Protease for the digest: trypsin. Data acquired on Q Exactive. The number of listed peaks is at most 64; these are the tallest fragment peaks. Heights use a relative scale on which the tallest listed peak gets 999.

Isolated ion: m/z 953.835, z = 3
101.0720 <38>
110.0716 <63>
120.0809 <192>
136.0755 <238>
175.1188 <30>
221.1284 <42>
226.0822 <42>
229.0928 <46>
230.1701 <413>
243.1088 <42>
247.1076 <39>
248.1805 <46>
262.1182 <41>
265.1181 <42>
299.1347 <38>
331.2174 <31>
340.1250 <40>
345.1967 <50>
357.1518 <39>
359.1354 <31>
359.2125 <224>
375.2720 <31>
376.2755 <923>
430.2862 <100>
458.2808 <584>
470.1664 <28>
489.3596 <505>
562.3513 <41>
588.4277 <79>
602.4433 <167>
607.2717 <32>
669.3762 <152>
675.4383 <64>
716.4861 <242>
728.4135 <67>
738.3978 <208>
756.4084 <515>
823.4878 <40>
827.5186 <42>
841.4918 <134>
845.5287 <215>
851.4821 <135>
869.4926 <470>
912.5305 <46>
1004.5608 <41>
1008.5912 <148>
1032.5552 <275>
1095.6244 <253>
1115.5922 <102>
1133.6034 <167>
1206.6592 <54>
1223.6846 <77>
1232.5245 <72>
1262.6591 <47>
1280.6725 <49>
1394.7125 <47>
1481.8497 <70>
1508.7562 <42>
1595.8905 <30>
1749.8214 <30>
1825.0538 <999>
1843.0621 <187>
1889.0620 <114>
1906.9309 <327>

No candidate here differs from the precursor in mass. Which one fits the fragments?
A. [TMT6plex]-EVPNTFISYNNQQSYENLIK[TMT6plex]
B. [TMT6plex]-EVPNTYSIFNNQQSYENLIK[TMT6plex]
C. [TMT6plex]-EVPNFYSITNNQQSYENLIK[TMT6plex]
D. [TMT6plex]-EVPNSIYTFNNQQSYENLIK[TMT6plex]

Option D: [TMT6plex]-EVPNSIYTFNNQQSYENLIK[TMT6plex].

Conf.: almost certain, 99%
Peak labels:
- 376.28: y1+
- 489.36: y2+
- 602.44: y3+
- 716.49: y4+
- 845.53: y5+
- 1008.59: y6+
- 1095.62: y7+
- 1223.68: y8+
- 359.21: b1+
- 458.28: b2+
- 669.38: b4+
- 756.41: b5+
- 869.49: b6+
- 1032.56: b7+
- 1133.60: b8+
- 1280.67: b9+
- 1394.71: b10+
- 1508.76: b11+
- 827.52: y5-H2O+
- 1206.66: y8-NH3+
- 738.40: b5-H2O+
- 851.48: b6-H2O+
- 1115.59: b8-H2O+
- 1262.66: b9-H2O+
- 331.22: a1+
- 430.29: a2+
- 728.41: a5+
- 841.49: a6+
- 1004.56: a7+
- 229.09: int NN
- 243.11: int NQ
- 247.11: int YT-H2O
- 262.12: int FN
- 265.12: int YT
- 299.13: int PNS
- 357.15: int NNQ
- 101.07: Q immonium
- 120.08: F immonium
- 136.08: Y immonium
- 230.17: intact tag